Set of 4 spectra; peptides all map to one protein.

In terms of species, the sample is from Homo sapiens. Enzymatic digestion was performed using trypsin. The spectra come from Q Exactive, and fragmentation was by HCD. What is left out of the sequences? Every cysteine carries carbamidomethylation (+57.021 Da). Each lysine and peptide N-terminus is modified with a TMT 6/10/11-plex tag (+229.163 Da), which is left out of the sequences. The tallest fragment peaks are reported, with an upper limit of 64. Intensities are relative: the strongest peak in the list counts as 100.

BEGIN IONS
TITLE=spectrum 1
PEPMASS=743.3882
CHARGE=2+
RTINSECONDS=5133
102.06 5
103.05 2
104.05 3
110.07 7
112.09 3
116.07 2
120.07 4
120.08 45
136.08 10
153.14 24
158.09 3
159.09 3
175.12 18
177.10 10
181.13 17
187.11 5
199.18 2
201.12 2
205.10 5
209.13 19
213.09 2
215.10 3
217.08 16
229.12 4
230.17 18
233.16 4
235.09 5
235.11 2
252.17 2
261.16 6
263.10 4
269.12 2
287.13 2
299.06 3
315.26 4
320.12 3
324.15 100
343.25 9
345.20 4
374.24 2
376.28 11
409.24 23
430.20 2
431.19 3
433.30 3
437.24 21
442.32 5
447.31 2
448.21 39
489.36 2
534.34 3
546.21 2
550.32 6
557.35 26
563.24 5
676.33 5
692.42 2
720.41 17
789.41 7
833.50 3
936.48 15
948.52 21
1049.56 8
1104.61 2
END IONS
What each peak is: 102.06 [y1-H2O], 120.07 [y1], 120.08 [imm(F)], 136.08 [imm(Y)], 217.08 [y2-H2O], 230.17 [cleaved tag], 235.09 [y2], 315.26 [a1], 320.12 [internal GFD], 343.25 [b1], 442.32 [b2], 557.35 [b3], 692.42 [a4], 720.41 [b4], 833.50 [b5], 948.52 [b6], 1104.61 [b8]
Interpretation: LVDYLDVGFDT (very strong, 99%)

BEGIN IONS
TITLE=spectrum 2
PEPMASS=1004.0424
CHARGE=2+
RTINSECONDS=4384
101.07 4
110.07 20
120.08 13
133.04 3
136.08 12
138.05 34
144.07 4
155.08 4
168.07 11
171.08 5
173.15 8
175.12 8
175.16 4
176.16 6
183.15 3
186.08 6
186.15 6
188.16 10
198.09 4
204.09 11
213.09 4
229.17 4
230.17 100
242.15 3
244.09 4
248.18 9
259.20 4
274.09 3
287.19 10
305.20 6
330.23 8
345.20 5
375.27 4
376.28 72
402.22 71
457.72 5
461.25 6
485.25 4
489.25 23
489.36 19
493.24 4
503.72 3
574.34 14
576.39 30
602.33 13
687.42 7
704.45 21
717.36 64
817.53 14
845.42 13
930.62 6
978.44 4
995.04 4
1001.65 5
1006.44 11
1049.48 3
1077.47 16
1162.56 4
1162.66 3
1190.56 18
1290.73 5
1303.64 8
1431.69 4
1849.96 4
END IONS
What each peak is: 101.07 [imm(Q)], 133.04 [imm(C(cam))], 230.17 [cleaved tag], 242.15 [internal IQ], 259.20 [a1], 287.19 [b1], 376.28 [y1], 402.22 [b2], 461.25 [a3], 489.25 [b3], 489.36 [y2], 574.34 [a4], 576.39 [y3], 602.33 [b4], 687.42 [y4-NH3], 704.45 [y4], 717.36 [b5], 817.53 [y5], 930.62 [y6], 978.44 [a7], 995.04 [precursor-H2O²⁺], 1001.65 [y7], 1006.44 [b7], 1049.48 [a8], 1077.47 [b8], 1162.56 [a9], 1190.56 [b9], 1290.73 [y9], 1303.64 [b10], 1431.69 [b11]
Interpretation: GDSIDQ[Deamidated]CALIQSIK (very strong, 98%)

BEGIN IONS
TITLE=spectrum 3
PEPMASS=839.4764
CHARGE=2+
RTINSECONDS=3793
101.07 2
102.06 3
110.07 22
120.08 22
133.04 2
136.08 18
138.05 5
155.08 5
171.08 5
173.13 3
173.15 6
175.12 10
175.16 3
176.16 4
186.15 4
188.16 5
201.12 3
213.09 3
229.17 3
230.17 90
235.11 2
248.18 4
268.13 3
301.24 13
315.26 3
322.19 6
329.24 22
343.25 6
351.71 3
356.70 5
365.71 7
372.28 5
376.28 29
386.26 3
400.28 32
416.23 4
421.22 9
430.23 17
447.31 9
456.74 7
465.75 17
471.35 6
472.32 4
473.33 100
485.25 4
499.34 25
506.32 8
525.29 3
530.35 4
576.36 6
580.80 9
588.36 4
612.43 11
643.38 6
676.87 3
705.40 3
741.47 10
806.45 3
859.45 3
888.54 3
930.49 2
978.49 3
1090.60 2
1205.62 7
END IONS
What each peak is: 120.08 [imm(F)], 213.09 [internal DP], 230.17 [cleaved tag], 235.11 [internal FS], 301.24 [a1], 329.24 [b1], 372.28 [a2], 376.28 [y1], 400.28 [b2], 471.35 [a3], 473.33 [y2], 499.34 [b3], 588.36 [y3], 612.43 [b4], 741.47 [b5], 888.54 [b6], 1090.60 [b8], 1205.62 [b9]
Interpretation: VAVIQ[Deamidated]FSDDPK (very strong, 99%)

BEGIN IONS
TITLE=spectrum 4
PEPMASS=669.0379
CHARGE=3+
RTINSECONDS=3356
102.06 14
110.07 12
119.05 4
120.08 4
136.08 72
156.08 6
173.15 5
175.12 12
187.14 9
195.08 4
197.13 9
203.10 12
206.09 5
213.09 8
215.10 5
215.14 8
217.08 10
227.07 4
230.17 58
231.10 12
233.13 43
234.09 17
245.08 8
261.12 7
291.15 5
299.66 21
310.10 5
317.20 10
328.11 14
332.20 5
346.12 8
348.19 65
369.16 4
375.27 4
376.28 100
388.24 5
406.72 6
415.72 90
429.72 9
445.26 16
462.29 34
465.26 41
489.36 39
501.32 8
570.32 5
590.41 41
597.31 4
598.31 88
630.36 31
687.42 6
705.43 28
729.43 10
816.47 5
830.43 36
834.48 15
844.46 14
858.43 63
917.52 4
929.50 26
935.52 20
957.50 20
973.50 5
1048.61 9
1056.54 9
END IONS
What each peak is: 102.06 [imm(E)], 110.07 [imm(H)], 136.08 [imm(Y)], 187.14 [internal LT-CO], 197.13 [internal LT-H2O], 203.10 [internal TE-CO], 213.09 [internal TE-H2O], 215.14 [internal LT], 217.08 [internal DT], 227.07 [internal ED-H2O], 230.17 [cleaved tag], 231.10 [internal TE], 233.13 [internal PY-CO], 245.08 [internal ED], 261.12 [internal PY], 291.15 [b3-NH3²⁺], 299.66 [b3²⁺], 317.20 [b1], 328.11 [internal TED-H2O], 346.12 [internal TED], 348.19 [b4²⁺], 376.28 [y1], 429.72 [b5²⁺], 445.26 [b2], 489.36 [y2], 570.32 [a3], 590.41 [y3], 598.31 [b3], 687.42 [y4-H2O], 705.43 [y4], 816.47 [y5-H2O], 830.43 [a5], 834.48 [y5], 858.43 [b5], 917.52 [y6-H2O], 929.50 [a6], 935.52 [y6], 957.50 [b6], 1048.61 [y7]
Interpretation: SQH[Oxidation]PYVLTEDTLK (strong, 90%)

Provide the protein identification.
Collagen alpha-3(VI) chain (COL6A3, P12111).